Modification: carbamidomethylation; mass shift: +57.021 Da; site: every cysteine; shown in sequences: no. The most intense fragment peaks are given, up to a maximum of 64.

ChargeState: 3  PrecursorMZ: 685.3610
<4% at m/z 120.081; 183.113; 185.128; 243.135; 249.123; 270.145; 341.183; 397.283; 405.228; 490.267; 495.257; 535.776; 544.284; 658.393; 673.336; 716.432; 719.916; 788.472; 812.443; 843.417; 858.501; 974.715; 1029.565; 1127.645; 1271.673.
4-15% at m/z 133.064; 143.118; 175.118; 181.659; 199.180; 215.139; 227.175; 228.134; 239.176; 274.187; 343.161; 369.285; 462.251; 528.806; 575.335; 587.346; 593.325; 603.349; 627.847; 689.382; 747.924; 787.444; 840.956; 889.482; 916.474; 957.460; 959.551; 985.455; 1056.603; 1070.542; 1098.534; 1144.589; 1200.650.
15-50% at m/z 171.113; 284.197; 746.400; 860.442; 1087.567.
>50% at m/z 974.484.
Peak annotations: 175.118 = y1, 889.482 = y17++, 840.956 = y16++, 593.325 = y17+++, 747.924 = y14++, 120.081 = imm. F, 812.443 = y15++, 249.123 = a2
Possible peptides: {"FEPGEGALLAPQSIEPSRR": "strong, 90%"}
Calculated mass: 2053.0593 Da
Cleavages seen: 5 of 18
Neutral mass: 2053.061 Da
Order taken from the database: F1-E2, G6-R18
Likely also present: VALINNGNLGMVR [z=2] - 171.113 = b2, 274.187 = y2, 284.197 = b3, 397.283 = b4, 405.228 = y3, 462.251 = y4, 575.335 = y5, 689.382 = y6, 746.400 = y7, 860.442 = y8, 974.484 = y9, 1087.567 = y10, 1200.650 = y11

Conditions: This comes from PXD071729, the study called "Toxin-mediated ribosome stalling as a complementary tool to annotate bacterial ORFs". Species sampled: Mycobacterium tuberculosis H37Rv. Protein cleavage by trypsin. Data were collected on Orbitrap Eclipse.